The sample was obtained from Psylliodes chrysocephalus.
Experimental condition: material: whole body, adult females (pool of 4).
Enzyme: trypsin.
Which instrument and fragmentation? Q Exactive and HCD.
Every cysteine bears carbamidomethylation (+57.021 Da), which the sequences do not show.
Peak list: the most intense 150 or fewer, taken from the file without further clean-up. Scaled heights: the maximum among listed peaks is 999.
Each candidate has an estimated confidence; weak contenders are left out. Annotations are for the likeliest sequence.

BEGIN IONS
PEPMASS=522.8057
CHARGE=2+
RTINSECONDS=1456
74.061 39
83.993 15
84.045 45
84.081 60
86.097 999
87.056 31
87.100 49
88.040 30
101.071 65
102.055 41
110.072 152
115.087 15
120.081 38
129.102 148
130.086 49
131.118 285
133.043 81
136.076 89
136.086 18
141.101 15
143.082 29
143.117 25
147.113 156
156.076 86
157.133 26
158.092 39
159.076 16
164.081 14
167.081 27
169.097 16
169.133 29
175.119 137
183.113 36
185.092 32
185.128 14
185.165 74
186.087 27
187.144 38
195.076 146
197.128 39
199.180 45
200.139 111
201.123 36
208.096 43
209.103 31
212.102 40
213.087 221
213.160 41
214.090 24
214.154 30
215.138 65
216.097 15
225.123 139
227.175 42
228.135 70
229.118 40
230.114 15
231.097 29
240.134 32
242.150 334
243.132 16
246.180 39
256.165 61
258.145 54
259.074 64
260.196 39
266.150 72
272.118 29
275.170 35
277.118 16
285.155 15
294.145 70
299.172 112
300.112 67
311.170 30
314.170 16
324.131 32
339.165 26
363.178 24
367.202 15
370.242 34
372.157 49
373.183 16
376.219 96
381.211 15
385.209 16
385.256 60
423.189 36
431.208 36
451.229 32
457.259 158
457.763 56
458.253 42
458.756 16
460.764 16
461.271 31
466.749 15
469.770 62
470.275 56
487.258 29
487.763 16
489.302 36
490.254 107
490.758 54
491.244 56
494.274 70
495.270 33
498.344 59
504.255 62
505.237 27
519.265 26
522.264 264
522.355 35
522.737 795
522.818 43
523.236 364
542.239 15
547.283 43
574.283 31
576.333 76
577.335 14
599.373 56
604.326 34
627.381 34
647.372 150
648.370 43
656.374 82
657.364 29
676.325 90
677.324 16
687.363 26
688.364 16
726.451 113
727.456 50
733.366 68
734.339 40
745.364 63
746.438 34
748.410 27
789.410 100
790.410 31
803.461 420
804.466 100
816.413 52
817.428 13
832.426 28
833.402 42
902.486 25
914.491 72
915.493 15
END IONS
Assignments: y1 = 147.113 | y2 = 275.170 | y3 = 376.219 | y4 = 489.302 | y5 = 576.333 | y6 = 647.372 | y7 = 746.438 | y8 = 803.461 | b2 = 242.150 | b3 = 299.172 | y1-H2O = 129.102 | y1-NH3 = 130.086 | y2-NH3 = 258.145 | y9-NH3 = 914.491 | y9-H2O++ = 457.259 | b2-NH3 = 225.123 | b4-NH3 = 381.211 | a2 = 214.154 | int(GVA) = 228.135 | int(QGV) = 285.155 | T immonium = 74.061 | Q-NH3 immonium = 84.045 | K-NH3 immonium = 84.081 | L/I immonium = 86.097 | Q immonium = 101.071 | L/I immonium iso1 = 87.100 | y9-H2O++ iso1 = 457.763 | y5 iso1 = 577.335 | y6 iso1 = 648.370 | y8 iso1 = 804.466 | y9-NH3 iso1 = 915.493
Suggested sequence: LQGVASLTQK
P(correct): 0.99
Not ruled out: none found
Chemical formula: C45H81N13O15
Calculated mass: 1043.5975 Da
Mass error: -0.6 ppm
Cleavages seen: 8 of 9
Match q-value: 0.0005
Species: Psylliodes chrysocephalus
Measured neutral mass: 1043.597 Da